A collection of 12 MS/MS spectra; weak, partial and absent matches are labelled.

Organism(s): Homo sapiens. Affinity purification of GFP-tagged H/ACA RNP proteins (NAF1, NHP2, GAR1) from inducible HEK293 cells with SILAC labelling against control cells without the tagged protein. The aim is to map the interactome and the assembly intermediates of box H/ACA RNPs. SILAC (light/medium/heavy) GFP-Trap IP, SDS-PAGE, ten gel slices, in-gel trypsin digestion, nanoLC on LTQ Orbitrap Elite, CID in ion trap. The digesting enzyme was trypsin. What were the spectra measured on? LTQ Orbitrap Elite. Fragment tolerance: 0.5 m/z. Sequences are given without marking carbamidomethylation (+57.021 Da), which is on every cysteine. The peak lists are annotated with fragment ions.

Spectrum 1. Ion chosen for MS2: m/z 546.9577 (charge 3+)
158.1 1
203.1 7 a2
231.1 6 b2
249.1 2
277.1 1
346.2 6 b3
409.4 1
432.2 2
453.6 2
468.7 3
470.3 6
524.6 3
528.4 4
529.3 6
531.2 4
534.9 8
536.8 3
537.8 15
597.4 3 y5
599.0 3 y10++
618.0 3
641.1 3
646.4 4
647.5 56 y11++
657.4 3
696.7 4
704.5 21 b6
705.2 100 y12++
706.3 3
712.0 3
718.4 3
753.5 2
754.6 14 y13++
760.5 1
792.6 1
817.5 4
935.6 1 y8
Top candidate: MVDPEK[+4.0251]PQLGMIDR[+6.0201]
Confidence in the match: 99%

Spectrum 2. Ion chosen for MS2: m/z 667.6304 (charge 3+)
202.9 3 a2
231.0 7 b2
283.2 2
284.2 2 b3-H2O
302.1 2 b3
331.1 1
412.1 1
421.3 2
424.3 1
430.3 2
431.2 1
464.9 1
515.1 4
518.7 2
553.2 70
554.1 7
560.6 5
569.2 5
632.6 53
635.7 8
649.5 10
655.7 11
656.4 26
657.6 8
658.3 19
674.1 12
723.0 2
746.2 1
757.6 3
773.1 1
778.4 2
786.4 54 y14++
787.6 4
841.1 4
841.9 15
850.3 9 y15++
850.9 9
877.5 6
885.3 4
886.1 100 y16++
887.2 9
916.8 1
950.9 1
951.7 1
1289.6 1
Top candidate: TEAQGEEDDAEGQDQDK[+4.0251]K[+4.0251]
Confidence in the match: 90%

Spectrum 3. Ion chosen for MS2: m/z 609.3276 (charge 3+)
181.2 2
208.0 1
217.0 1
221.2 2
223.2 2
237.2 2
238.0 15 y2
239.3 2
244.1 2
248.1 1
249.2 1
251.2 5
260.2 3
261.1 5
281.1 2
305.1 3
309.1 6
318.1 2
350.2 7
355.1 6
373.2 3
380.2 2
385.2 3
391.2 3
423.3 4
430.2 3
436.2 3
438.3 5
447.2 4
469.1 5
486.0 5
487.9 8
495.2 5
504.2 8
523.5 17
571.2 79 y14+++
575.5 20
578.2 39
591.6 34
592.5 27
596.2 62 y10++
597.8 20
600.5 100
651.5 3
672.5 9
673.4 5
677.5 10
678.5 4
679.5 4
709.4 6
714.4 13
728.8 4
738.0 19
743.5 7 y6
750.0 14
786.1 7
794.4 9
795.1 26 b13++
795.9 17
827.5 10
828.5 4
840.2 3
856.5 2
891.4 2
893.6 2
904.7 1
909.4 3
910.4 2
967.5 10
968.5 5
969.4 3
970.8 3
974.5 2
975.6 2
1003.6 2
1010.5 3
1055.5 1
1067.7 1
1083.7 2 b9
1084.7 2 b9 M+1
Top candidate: DK[+4.0251]R[+6.0201]PEGYNLK[+4.0251]EEDGR[+6.0201]
Confidence in the match: 98%

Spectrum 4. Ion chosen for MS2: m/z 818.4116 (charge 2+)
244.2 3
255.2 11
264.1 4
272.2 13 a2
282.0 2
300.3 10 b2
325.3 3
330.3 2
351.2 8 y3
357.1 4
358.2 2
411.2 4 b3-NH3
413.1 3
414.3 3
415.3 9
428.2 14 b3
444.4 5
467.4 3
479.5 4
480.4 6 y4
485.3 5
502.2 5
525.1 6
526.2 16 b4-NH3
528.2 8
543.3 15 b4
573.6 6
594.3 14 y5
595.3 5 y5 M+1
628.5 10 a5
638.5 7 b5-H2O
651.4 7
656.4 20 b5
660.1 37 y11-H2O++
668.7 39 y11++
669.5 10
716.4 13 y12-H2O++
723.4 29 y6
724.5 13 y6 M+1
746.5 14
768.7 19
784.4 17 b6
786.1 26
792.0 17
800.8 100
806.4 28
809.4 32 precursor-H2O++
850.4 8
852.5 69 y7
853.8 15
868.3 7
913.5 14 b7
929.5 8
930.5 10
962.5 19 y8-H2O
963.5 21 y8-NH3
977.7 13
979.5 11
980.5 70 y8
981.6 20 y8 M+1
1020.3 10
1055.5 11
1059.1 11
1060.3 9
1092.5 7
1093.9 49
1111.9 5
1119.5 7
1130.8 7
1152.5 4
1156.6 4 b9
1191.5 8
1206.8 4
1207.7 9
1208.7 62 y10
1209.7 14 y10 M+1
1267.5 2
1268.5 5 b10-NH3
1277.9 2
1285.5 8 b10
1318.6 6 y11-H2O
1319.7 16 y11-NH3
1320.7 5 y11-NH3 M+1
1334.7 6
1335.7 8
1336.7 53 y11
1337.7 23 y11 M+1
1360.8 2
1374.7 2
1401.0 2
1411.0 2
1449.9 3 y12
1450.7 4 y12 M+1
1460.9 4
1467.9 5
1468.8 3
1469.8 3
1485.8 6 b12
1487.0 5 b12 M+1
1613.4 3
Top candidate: WLQDLQEENESLK[+4.0251]
Confidence in the match: 99%

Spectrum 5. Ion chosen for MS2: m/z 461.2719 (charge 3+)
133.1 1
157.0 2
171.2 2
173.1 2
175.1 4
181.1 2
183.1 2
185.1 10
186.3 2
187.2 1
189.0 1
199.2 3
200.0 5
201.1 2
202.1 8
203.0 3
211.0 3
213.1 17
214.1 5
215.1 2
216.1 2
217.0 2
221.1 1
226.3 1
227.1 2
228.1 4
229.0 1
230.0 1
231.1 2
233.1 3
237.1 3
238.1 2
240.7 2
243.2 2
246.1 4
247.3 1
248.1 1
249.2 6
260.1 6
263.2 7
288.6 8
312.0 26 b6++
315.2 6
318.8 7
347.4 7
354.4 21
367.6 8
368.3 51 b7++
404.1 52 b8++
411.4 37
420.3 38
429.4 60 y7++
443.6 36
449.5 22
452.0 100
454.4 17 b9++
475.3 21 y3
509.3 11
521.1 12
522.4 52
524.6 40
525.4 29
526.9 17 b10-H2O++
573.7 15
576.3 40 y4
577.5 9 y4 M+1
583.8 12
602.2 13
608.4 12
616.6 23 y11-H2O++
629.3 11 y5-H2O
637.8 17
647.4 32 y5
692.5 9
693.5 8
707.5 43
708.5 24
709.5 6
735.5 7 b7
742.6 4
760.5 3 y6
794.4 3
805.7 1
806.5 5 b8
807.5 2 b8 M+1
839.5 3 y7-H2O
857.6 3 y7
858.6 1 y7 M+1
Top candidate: K[+4.0251]HGVVPLATYMR[+6.0201]
Confidence in the match: 99%

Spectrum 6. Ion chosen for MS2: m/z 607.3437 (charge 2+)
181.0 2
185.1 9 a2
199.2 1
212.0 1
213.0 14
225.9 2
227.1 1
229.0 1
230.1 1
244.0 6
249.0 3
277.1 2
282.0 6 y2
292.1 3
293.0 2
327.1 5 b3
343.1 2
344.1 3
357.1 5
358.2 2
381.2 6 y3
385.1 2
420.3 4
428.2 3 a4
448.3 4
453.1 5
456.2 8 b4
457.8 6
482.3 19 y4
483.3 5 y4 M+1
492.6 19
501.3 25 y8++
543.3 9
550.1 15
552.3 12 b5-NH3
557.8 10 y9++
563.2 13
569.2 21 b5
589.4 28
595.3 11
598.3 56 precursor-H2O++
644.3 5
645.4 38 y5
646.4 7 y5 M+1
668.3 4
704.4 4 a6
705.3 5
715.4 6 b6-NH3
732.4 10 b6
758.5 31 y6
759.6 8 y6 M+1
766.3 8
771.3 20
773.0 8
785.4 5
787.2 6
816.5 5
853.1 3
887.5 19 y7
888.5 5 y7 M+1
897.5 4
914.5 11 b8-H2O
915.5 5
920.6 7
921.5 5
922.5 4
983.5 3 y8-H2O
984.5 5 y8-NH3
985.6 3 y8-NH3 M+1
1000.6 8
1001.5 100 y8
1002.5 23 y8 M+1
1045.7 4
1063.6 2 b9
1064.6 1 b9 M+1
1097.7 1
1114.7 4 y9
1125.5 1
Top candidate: VLNELYTVMK[+4.0251]
Confidence in the match: 99%

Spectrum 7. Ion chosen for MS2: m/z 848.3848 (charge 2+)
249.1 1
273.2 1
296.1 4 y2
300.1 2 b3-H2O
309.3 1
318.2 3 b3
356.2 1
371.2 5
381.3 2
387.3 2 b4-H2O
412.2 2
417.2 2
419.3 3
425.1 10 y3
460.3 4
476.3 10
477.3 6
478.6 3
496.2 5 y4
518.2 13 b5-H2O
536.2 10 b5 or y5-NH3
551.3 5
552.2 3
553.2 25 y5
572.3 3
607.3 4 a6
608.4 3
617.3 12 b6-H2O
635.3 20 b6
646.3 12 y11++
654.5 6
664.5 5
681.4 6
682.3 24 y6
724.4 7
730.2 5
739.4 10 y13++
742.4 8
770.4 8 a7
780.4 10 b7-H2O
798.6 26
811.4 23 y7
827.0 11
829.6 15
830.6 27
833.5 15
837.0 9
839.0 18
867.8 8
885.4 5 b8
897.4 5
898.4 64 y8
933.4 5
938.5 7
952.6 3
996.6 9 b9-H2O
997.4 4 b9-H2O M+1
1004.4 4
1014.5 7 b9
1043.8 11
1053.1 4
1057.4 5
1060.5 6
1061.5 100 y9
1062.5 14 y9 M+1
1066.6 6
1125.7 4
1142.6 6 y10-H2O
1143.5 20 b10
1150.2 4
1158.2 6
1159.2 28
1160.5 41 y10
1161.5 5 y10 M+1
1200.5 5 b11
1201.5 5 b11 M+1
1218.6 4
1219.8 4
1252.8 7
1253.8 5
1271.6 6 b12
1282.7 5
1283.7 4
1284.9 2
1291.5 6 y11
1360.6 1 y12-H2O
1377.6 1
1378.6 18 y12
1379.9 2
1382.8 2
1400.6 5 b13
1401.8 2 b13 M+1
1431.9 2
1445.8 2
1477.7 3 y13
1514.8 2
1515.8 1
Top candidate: AFVSMVYSEEGAEDR[+6.0201]
Confidence in the match: 99%

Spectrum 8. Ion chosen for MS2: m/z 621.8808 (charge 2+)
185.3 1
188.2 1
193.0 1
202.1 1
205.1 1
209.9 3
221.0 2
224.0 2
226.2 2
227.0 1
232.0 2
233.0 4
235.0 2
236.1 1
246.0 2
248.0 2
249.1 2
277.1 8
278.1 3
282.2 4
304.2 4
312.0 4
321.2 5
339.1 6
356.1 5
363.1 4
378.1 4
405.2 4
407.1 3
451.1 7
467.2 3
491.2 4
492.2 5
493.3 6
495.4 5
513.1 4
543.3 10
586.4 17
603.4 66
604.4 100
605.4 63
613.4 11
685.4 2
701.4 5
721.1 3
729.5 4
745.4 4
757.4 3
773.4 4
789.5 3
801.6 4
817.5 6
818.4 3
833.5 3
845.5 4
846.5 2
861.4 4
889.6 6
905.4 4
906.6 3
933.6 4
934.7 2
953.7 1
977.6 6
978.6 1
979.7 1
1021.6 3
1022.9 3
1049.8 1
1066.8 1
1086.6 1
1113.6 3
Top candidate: no peptide assigned

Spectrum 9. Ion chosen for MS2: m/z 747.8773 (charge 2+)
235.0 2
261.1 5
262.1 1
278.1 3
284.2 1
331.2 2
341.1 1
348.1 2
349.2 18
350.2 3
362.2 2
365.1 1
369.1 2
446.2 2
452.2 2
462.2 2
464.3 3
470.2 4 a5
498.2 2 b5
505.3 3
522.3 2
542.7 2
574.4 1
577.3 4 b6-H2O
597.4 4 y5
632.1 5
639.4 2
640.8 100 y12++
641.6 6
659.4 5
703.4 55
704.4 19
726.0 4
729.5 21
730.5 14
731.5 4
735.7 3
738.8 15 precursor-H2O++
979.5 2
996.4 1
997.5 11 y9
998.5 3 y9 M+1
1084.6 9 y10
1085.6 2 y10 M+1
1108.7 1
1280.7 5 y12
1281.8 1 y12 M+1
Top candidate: LTPVSPESSSTEEK[+4.0251]
Confidence in the match: 75%

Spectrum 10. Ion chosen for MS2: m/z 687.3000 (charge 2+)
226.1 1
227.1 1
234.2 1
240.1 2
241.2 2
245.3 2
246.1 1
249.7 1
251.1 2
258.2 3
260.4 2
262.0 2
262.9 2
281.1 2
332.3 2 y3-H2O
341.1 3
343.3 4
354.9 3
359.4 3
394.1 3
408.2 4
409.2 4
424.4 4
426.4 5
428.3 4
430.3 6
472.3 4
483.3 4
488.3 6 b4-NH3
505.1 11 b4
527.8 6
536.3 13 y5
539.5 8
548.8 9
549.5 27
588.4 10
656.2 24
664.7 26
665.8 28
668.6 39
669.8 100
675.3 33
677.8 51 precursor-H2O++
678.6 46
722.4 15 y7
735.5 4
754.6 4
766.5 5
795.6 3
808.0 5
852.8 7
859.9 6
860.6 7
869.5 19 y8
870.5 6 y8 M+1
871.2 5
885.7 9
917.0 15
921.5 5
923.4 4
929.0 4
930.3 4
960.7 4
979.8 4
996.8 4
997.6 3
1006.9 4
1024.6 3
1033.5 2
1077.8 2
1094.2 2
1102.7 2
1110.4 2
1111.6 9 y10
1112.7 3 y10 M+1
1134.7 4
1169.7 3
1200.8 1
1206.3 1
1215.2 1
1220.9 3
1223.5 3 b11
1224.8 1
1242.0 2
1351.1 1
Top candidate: DM[+15.9949]NQFGEGEQAK[+4.0251]
Confidence in the match: 99%

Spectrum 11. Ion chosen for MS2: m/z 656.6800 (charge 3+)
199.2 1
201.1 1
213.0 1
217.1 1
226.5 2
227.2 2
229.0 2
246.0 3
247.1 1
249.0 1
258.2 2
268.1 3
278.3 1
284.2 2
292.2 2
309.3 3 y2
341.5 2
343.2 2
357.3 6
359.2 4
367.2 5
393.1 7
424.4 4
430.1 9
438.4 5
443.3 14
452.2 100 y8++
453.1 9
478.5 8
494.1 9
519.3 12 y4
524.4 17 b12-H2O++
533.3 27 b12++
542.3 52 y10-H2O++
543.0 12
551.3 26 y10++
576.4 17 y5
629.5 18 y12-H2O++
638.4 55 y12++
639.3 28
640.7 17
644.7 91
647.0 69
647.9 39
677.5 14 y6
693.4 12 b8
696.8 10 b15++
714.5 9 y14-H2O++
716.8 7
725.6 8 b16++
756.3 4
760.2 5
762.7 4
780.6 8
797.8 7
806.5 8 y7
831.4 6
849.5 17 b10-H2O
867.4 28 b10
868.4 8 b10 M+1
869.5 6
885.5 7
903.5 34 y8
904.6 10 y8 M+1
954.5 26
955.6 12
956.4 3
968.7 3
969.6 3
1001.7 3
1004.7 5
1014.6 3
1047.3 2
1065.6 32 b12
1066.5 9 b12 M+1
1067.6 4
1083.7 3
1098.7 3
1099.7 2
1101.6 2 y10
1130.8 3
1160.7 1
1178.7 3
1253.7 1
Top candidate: ASAGHVAVSSPTPETGPLQR[+6.0201]
Confidence in the match: 99%

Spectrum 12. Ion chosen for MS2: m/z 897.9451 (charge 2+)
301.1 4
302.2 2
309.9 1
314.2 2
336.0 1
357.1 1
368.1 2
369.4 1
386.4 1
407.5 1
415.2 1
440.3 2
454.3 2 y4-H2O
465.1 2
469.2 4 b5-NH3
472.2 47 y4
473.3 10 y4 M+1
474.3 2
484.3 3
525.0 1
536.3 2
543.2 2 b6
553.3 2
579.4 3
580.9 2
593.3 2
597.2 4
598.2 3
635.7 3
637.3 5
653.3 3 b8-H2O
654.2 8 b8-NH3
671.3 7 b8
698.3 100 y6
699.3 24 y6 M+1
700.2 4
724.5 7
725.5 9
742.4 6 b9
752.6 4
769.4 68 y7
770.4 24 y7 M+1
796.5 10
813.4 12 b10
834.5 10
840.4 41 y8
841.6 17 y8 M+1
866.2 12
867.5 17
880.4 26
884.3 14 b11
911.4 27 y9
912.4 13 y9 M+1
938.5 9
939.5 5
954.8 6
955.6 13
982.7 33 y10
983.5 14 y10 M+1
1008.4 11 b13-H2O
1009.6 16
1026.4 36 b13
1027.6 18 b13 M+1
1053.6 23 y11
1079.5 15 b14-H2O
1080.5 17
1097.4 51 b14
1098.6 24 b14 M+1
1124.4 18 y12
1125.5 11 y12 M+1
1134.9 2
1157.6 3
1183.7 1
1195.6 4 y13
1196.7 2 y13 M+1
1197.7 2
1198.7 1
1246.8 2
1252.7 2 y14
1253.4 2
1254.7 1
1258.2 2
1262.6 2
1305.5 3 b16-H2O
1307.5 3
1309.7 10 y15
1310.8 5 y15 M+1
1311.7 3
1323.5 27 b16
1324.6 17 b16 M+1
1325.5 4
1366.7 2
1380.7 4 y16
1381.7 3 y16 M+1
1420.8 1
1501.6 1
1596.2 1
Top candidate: GDNQAGGAAAAAAAPEPPPR[+6.0201]
Confidence in the match: 99%